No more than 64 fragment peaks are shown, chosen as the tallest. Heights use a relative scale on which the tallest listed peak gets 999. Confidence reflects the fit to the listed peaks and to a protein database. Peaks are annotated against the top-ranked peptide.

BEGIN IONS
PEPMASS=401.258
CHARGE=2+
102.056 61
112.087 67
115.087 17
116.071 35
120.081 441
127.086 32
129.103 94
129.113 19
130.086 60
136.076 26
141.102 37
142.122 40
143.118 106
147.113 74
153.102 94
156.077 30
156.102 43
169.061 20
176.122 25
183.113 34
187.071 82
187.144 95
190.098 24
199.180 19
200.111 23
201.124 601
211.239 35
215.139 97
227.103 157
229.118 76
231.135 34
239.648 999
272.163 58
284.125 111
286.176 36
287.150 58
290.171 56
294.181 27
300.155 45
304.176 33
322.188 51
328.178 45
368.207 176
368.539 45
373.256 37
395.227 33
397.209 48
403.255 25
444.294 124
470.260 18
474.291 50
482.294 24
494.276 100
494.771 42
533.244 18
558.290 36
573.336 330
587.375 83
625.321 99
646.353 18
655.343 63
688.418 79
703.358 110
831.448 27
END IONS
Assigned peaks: {"b2": 215.139, "a2": 187.144, "y1-H2O": 129.103, "y5": 587.375, "y6": 688.418, "y1": 147.113, "y1-NH3": 130.086, "y2-H2O": 272.163, "y2": 290.171, "y4": 474.291, "y3": 403.255}
Candidate: ITLAIE[+14.0157]K, 0.40 / anything else, 0.60
Observed mass: 800.501 Da

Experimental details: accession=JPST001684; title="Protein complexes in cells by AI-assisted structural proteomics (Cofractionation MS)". The sample comes from Bacillus subtilis subsp. subtilis str. 168. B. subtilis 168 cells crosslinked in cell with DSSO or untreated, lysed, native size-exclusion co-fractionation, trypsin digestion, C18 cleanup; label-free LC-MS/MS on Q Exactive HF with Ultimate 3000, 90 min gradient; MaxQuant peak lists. Recorded for this sample: strain: 168. Digestion protease: trypsin.